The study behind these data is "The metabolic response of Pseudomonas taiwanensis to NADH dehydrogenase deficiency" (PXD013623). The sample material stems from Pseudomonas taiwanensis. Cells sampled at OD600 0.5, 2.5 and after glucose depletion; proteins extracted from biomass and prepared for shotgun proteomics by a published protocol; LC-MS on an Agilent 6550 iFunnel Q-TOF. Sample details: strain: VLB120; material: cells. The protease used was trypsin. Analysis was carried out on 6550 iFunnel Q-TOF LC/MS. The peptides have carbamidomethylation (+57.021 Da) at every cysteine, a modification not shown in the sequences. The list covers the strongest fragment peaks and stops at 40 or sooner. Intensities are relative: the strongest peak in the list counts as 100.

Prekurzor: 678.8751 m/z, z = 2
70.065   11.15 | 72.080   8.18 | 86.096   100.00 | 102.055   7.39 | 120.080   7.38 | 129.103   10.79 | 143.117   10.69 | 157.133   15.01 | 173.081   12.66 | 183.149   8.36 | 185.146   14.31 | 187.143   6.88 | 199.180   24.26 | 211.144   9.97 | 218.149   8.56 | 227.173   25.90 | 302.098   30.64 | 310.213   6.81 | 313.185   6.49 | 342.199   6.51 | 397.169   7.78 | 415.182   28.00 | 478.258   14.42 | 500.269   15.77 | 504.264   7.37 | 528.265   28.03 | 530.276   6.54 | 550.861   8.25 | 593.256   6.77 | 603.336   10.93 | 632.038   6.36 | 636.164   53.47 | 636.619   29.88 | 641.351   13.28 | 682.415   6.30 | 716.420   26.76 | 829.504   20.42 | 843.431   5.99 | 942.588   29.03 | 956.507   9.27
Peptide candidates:
#1 N(deam)GELLILVELDK, 0.90
PTMs: deamidation on N1
Calculated mass: 1355.7548 Da
Precursor mass error: -14.1 ppm
Order not shown by the fragments: N1-E3, E9-K12
Fragment ions: {"imm. V": 72.080, "imm. L/I": 86.096, "imm. E": 102.055, "y1-H2O": 129.103, "internal-LL-CO": 199.180, "internal-LL": 227.173, "b3": 302.098, "internal-LVE": 342.199, "b4-H2O": 397.169, "b4": 415.182, "a5": 500.269, "y4": 504.264, "b5": 528.265, "y5": 603.336, "b6": 641.351, "y6": 716.420, "y7": 829.504, "y8": 942.588}